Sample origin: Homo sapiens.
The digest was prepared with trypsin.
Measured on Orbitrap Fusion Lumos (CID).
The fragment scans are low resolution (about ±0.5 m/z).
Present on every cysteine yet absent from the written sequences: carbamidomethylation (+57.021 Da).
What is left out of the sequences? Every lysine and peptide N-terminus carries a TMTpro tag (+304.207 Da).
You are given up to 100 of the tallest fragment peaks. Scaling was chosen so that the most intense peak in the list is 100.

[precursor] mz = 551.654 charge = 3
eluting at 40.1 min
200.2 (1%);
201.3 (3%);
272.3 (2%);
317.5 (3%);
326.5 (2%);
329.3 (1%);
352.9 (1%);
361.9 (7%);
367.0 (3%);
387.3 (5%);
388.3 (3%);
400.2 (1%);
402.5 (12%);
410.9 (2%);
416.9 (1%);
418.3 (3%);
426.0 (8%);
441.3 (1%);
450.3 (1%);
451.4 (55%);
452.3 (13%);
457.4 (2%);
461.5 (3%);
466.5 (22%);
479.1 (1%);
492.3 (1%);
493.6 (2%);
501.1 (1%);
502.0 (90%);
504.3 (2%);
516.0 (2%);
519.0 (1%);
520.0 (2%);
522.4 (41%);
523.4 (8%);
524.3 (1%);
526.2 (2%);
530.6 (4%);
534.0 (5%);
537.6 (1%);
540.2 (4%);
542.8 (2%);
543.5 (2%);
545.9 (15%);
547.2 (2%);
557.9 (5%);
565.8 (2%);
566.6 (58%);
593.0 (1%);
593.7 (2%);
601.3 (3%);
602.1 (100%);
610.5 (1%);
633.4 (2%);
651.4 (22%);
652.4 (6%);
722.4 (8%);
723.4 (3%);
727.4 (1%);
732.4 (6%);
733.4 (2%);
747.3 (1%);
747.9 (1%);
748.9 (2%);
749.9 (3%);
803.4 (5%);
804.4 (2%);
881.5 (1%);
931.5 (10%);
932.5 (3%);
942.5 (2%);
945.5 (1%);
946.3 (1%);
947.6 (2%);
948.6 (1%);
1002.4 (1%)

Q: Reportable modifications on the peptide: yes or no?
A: No modifications to list.

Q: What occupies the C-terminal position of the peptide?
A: Lysine (K).

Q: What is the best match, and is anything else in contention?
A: LEGQAQAEAK - very strong, 99%

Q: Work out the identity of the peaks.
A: y1 = 451.4; y2 = 522.4; y3 = 651.4; y4 = 722.4; y6²⁺ = 461.5; b1 = 418.3; b2 = 547.2; b4 = 732.4; b5 = 803.4; b5²⁺ = 402.5; b6 = 931.5; b6²⁺ = 466.5; b7²⁺ = 502.0; b8²⁺ = 566.6; b9²⁺ = 602.1; y2-H2O = 504.3; y3-H2O = 633.4; prec-H2O³⁺ = 545.9; y1 M+1 = 452.3; y2 M+1 = 523.4; y3 M+1 = 652.4; y4 M+1 = 723.4; b4 M+1 = 733.4; b5 M+1 = 804.4; b6 M+1 = 932.5

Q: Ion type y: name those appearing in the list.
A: y1, y2, y3, y4 and y6.

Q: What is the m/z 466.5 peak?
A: The annotation at m/z 466.5 is b6²⁺, which stands for the first 6 residues (LEGQAQ), charge 2+.